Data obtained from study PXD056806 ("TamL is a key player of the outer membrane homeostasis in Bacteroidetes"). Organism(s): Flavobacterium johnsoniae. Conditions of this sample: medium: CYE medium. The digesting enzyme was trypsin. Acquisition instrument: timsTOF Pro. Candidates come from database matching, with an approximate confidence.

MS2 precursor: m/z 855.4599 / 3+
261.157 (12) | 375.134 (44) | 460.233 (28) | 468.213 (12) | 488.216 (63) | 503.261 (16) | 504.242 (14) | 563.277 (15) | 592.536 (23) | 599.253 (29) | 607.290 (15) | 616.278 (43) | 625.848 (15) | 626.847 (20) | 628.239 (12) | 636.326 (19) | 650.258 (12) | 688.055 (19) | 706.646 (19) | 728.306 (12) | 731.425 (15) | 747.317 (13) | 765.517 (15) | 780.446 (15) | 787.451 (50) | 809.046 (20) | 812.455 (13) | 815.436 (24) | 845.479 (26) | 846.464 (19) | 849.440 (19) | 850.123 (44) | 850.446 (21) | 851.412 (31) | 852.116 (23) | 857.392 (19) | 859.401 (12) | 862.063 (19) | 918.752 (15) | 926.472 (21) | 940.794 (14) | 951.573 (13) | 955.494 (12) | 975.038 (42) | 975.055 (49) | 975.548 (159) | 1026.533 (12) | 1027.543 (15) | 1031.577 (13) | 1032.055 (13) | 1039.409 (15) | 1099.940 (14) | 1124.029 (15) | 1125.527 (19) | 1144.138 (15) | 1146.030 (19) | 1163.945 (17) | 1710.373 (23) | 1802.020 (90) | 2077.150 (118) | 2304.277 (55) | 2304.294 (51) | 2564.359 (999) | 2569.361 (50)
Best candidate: MENLQFIDPLLHGIKPIENNTK
Confidence: 90%
Formula: C115H186N30O34S; Monoisotopic mass: 2563.3468 Da; Precursor mass error: +4.3 ppm; Explained intensity: 56%; Bond coverage: 7 of 21; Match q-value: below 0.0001; Protein match: PrgI family protein (SAMN05444388_11241, A0A1M5TU18); Location: 1-22; Order taken from the database: M1-E2, I7-L11, H12-K15, P16-K22
Identified fragments: 2564.359 [p], 2077.150 [y18], 1802.020 [y16], 488.216 [b4], 2304.277 [y20], 375.134 [b3], 616.278 [b5], 599.253 [b5-NH3], 815.436 [y7], 503.261 [internal-NLQF], 625.848 [y11++], 1144.138 [y20-NH3++], 859.401 [b7-NH3]